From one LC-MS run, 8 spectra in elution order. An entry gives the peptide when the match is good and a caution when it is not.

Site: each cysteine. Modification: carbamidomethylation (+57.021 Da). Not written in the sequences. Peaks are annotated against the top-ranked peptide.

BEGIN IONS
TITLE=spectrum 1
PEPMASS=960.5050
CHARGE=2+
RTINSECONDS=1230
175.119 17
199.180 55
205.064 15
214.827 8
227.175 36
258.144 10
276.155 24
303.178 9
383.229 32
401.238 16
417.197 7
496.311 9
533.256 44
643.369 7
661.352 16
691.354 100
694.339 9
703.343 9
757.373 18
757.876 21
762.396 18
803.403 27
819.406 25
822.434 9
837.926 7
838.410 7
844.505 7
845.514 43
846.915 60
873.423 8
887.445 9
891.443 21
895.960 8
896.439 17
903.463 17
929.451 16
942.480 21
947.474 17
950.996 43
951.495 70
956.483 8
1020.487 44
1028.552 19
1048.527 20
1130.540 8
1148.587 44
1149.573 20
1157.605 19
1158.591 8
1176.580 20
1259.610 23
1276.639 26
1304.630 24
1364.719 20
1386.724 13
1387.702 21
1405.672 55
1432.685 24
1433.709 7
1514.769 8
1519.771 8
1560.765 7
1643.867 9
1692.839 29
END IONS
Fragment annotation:
y2 +EK: 276.16
y5 +GAE: 533.26
y6 +K: 661.35
y7 +T: 762.40
y8 +E: 891.44
y9 +E: 1020.49
y10 +K: 1148.59
y11 +Q: 1276.64
y12 +E: 1405.67
y12++: 703.34
y14++ +SI: 803.40
y15 +S: 1692.84
y15++: 846.92
y16++ +I: 903.46
b2 +II: 227.18
b4 +SS: 401.24
b6 +IE: 643.37
b9 +QKE: 1028.55
b10 +E: 1157.61
b12 +TK: 1386.72
b15 +GAE: 1643.87
b15++: 822.43
y2-H2O: 258.14
y8-H2O: 873.42
y11-NH3: 1259.61
y12-H2O++: 694.34
y15-H2O++: 837.93
y15-NH3++: 838.41
b4-H2O: 383.23
b5-H2O: 496.31
a2: 199.18
precursor-H2O++: 951.00
precursor-NH3++: 951.50
int SSIE: 417.20
Matches: {"IISSIEQKEETKGAEEK as its M+1 isotope": "very high, 99%"}
Share of listed intensity explained: 60%; Cleavages seen: 13 of 16

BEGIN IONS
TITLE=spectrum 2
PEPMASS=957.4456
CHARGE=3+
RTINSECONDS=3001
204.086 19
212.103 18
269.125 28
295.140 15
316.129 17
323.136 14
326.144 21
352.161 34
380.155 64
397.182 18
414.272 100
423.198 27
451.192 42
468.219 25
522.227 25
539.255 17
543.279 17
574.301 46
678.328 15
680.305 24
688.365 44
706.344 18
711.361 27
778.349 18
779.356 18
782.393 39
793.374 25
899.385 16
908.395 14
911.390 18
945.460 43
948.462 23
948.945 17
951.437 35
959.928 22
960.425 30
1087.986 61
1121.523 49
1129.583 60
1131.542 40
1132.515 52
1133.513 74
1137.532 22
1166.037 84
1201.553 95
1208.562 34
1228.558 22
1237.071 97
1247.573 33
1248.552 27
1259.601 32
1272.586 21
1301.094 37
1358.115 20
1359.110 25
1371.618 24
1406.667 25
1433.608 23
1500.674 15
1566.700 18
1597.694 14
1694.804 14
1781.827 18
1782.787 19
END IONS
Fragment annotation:
y4: 414.27
y5 +C: 574.30
y6 +H: 711.36
y7 +A: 782.39
y8 +Y: 945.46
y9 +W: 1131.54
y11 +GA: 1259.60
y12 +F: 1406.67
y13 +C: 1566.70
y16++ +HSQ: 959.93
y19++ +GAQ: 1087.99
y20++ +V: 1137.53
y21++ +G: 1166.04
y22++ +A: 1201.55
y23++ +A: 1237.07
y24++ +A: 1272.59
y25++ +G: 1301.09
y26++ +N: 1358.12
b3 +GPN: 269.13
b4 +G: 326.14
b5 +A: 397.18
b6 +A: 468.22
b7 +A: 539.26
y23-NH3++: 1228.56
b5-NH3: 380.16
b6-NH3: 451.19
b7-NH3: 522.23
b9-NH3: 678.33
precursor-NH3+++: 951.44
int PN: 212.10
y16++ 13C: 960.43
Matches: {"GPNGAAAGVGAQHSQCFGAWYAHCPGLK as its M+1 isotope": "very high, 99%"}
Share of listed intensity explained: 58%; Cleavages seen: 18 of 27

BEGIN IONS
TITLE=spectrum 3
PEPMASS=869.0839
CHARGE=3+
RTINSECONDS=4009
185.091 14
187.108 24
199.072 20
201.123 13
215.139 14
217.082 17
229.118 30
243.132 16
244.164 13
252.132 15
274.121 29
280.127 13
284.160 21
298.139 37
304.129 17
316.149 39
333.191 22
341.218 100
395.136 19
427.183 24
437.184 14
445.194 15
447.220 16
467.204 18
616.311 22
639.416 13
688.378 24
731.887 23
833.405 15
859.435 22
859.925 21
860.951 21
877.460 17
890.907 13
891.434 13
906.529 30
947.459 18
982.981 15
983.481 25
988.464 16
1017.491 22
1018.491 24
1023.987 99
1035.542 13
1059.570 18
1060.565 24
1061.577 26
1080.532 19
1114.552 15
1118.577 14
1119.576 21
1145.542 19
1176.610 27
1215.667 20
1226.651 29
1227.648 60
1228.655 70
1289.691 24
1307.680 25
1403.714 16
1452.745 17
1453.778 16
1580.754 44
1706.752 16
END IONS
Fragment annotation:
y2 +PK: 244.16
y3 +P: 341.22
y6 +GIK: 639.42
y13: 1580.75
y17++: 1023.99
y18++ +L: 1080.53
b2 +ES: 217.08
b3 +V: 316.15
b4 +E: 445.19
b2-H2O: 199.07
b3-H2O: 298.14
b4-H2O: 427.18
int PMTH: 467.20
Matches: {"ESVELPMTHPEYYEEMGIKPPK as its M+1 isotope": "high, 90%"}
Share of listed intensity explained: 30%; Cleavages seen: 8 of 21

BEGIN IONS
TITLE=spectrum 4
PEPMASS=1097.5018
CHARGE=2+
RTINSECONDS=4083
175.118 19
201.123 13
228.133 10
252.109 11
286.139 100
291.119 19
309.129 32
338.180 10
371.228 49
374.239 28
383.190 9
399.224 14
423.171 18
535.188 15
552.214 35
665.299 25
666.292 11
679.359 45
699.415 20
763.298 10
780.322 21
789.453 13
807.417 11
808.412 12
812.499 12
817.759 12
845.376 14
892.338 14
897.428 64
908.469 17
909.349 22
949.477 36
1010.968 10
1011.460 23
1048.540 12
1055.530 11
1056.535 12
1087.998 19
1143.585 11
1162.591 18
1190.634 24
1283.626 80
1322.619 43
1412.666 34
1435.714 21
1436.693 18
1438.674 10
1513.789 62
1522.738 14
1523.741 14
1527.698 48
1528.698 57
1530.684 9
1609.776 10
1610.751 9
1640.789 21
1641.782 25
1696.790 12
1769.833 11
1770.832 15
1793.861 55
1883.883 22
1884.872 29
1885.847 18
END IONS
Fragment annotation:
y1 +R: 175.12
y2 +Y: 338.18
y5 +PLM: 679.36
y6 +Q: 807.42
y7 +T: 908.47
y8 +F: 1055.53
y10 +PM: 1283.63
y11 +E: 1412.67
y12 +D: 1527.70
y13 +I: 1640.79
y14 +E: 1769.83
y15 +N: 1883.88
y16++ +H: 1010.97
b3 +NGH: 309.13
b4 +N: 423.17
b5 +E: 552.21
b6 +I: 665.30
b7 +D: 780.32
b3-H2O: 291.12
b5-NH3: 535.19
b7-NH3: 763.30
b8-NH3: 892.34
precursor-NH3++: 1088.00
y8 13C: 1056.54
y12 13C: 1528.70
y13 13C: 1641.78
y14 13C: 1770.83
y15 13C: 1884.87
Matches: {"NGHNEIDEPMFTQPLMYR as its M+2 isotope": "very high, 99%"}
Share of listed intensity explained: 45%; Cleavages seen: 13 of 17

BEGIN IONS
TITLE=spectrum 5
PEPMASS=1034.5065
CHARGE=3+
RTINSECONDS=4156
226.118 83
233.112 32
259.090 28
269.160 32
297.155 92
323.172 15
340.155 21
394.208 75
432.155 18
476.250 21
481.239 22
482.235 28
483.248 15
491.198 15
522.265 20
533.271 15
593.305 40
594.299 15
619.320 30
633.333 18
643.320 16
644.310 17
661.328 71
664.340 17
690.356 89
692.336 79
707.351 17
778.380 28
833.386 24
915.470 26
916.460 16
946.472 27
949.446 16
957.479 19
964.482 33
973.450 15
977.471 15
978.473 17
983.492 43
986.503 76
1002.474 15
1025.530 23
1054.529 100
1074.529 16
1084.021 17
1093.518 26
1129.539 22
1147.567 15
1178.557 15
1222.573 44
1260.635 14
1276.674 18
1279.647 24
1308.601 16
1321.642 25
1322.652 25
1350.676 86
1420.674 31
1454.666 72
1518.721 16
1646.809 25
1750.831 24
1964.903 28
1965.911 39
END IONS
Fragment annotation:
y2 +VD: 233.11
y4 +EE: 491.20
y10: 973.45
y16: 1454.67
y20: 1750.83
b4: 476.25
b5 +G: 533.27
b7 +GA: 661.33
b11: 983.49
b12 +A: 1054.53
b15 +PGA: 1279.65
b16 +A: 1350.68
b20: 1646.81
b7-H2O: 643.32
b7-NH3: 644.31
a7: 633.33
int GAP: 226.12
int PGAA: 297.16
int GAPP: 323.17
int PPGAA: 394.21
int PGGQAA: 482.24
Matches: {"LYQAGGAPPGAAPGAAPGAAPGGQAAGGGPTIEEVD as its M+1 isotope": "high, 90%"}
Share of listed intensity explained: 44%; Cleavages seen: 11 of 35

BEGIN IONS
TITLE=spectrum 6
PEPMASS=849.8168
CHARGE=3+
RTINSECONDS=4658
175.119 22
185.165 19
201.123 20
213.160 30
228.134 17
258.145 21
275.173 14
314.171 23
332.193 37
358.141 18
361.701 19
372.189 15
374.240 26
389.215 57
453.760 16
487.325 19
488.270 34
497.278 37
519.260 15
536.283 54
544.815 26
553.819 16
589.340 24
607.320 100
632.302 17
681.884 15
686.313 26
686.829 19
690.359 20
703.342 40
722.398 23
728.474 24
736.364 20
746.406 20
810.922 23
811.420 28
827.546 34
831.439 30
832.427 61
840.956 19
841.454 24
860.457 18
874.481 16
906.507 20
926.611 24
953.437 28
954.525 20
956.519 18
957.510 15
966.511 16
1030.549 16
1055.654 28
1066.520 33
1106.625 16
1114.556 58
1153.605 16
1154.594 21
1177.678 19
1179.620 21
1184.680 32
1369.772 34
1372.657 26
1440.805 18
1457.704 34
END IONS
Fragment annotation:
y2 +QK: 275.17
y3 +V: 374.24
y4 +L: 487.33
y6 +QL: 728.47
y7 +V: 827.55
y8 +V: 926.61
y9 +E: 1055.65
y10 +E: 1184.68
y12 +GQ: 1369.77
y13 +A: 1440.81
b7: 722.40
b7++: 361.70
b9 +IA: 906.51
b9++: 453.76
b10++ +S: 497.28
b11 +L: 1106.63
b11++: 553.82
b12 +A: 1177.68
b12++: 589.34
b14++ +GQ: 681.88
b15++ +E: 746.41
b16++ +E: 810.92
b17++ +V: 860.46
b20++ +VQL: 1030.55
y2-NH3: 258.15
b10-H2O++: 488.27
b11-H2O++: 544.82
b16++ 13C: 811.42
Matches: {"KGNTALHIASLAGQEEVVQLLVQK as its M+1 isotope": "very high, 99%"}
Share of listed intensity explained: 39%; Cleavages seen: 13 of 23

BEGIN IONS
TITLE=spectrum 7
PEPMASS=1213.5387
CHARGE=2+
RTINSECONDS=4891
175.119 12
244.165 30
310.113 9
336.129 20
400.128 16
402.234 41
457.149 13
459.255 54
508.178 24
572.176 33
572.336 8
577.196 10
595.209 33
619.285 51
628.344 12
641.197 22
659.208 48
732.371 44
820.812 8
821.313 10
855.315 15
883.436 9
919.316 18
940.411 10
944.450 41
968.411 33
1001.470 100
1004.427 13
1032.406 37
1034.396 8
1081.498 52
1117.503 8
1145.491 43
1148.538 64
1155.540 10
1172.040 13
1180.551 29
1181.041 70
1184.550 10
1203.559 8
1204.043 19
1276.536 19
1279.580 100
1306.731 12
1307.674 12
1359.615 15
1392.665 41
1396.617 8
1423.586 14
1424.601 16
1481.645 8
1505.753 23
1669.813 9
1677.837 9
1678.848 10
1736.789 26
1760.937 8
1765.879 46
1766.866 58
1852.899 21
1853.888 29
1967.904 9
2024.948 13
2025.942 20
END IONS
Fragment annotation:
y4: 402.23
y5 +G: 459.26
y6 +C: 619.29
y7 +I: 732.37
y9 +PD: 944.45
y10 +G: 1001.47
y11 +F: 1148.54
y12 +M: 1279.58
y13 +I: 1392.67
y14 +L: 1505.75
y16 +PY: 1765.88
y16++: 883.44
y17 +S: 1852.90
y18 +D: 1967.90
y19 +G: 2024.95
y20++ +H: 1081.50
b3 +DM[Oxidation]H: 400.13
b4 +G: 457.15
b5 +D: 572.18
b6 +S: 659.21
b8 +PY: 919.32
b9 +L: 1032.41
b10 +I: 1145.49
b11 +M: 1276.54
b12 +F: 1423.59
b3-CH4SO: 336.13
b5-CH4SO: 508.18
b6-CH4SO: 595.21
b6-H2O: 641.20
b9-CH4SO: 968.41
a10: 1117.50
int HGD: 310.11
b12 13C: 1424.60
y17 13C: 1853.89
y19 13C: 2025.94
Matches: {"DM[Oxidation]HGDSPYLIMFGPDICGPGTK as its M+2 isotope": "very high, 99%"}
Share of listed intensity explained: 71%; Cleavages seen: 15 of 21

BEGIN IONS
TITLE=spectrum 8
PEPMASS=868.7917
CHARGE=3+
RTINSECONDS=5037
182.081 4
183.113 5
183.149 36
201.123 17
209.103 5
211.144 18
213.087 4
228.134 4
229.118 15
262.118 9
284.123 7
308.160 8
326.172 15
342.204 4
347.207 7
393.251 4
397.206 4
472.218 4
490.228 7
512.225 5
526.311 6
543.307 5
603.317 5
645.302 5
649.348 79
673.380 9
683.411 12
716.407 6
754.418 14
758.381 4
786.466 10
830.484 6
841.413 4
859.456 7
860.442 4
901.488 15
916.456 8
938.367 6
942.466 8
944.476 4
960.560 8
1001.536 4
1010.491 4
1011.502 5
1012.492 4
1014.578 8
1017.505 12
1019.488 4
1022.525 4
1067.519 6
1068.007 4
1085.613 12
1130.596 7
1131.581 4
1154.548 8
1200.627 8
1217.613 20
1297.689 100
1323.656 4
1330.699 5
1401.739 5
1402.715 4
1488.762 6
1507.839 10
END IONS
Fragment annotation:
y5: 645.30
y6 +L: 758.38
y8 +GT: 916.46
y9 +T: 1017.51
y10 +L: 1130.60
y11 +S: 1217.61
y12 +I: 1330.70
y13 +A: 1401.74
y14 +S: 1488.76
b3 +FGG: 262.12
b5 +ID: 490.23
b6 +I: 603.32
b7 +L: 716.41
y7-H2O: 841.41
b5-H2O: 472.22
Matches: {"FGGIDILVNNASAISLTGTLHTEMK as its M+2 isotope": "very low, 35%", "FGGIDILVN[Deamidated]NASAISLTGTLHTEMK as its M+1 isotope": "very low, 35%", "FGGIDILVNN[Deamidated]ASAISLTGTLHTEMK as its M+1 isotope": "very low, 30%"}

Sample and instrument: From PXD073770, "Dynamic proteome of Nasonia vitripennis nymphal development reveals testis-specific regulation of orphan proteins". Material from Nasonia vitripennis was analysed. Proteolysis was carried out with trypsin. The measurements were made on Q Exactive HF.